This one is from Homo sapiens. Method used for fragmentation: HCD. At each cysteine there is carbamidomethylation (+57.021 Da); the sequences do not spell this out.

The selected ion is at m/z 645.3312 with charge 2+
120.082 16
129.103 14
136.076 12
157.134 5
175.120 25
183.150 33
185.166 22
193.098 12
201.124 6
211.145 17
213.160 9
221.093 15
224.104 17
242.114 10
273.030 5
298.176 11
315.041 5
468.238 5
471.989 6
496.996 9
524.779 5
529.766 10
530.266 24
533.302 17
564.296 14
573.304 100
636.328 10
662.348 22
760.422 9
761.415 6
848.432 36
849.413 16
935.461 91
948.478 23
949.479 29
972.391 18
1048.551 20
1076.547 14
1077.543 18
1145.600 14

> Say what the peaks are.
- y9++, 573.304
- y7+, 935.461
- y6+, 848.432
- int. PL-CO, 183.150
- y1+, 175.120
- y5+, 662.348
- y8+, 1048.551
- int. PL, 211.145
- b3-H2O+, 224.104
- y4+, 533.302
- y9-H2O++, 564.296
- y9+, 1145.600
- int. SPL, 298.176
- b3+, 242.114
- parent-H2O++, 636.328
- int. LS, 201.124
- y7++, 468.238
- y8++, 524.779

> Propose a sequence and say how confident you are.
- GSPLSWEETKR - very strong, 99%

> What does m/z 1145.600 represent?
That peak, m/z 1145.600, is y9+: the last 9 residues (PLSWEETKR), charge 1+.

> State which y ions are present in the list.
y1, y4, y5, y6, y7, y8 and y9.

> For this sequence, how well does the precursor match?
Calculated m/z 645.3279 implies an error of +5.2 ppm.